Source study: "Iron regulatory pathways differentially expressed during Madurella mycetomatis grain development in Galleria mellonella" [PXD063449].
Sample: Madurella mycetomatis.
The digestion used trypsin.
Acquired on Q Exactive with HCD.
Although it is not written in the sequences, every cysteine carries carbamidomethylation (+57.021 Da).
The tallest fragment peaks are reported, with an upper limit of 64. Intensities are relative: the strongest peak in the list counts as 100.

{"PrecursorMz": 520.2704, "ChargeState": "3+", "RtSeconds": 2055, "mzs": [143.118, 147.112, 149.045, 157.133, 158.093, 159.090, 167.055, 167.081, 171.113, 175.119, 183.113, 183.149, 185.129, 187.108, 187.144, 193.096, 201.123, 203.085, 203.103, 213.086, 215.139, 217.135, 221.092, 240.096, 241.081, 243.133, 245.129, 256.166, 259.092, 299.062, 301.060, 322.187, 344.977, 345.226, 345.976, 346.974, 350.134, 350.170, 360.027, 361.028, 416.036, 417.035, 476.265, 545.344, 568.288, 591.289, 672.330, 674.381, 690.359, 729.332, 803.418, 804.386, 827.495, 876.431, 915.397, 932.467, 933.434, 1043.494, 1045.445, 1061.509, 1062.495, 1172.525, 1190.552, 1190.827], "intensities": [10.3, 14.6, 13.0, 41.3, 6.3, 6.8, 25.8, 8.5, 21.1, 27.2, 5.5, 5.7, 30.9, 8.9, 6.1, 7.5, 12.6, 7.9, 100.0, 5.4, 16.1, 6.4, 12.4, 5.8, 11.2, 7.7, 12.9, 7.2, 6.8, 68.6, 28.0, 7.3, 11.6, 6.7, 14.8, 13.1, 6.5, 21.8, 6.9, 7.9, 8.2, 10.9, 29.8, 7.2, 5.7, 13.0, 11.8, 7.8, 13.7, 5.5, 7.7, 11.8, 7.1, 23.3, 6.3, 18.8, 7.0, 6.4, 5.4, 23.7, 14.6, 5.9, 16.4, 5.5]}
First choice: LAALEEEEERLEK (99%)
Chemical formula: C66H111N17O26 | Calculated monoisotopic mass: 1557.7886 Da | Mass error: +0.5 ppm | Intensity explained: 20% | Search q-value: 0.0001 | Organism: Madurella mycetomatis | Precursor neutral mass: 1557.789 Da
Assigned peaks: 147.112 y1, 157.133 a2, 185.129 b2, 256.166 b3, 545.344 y4, 674.381 y5, 803.418 y6, 932.467 y7, 1043.494 y8-H2O, 1061.509 y8, 1190.552 y9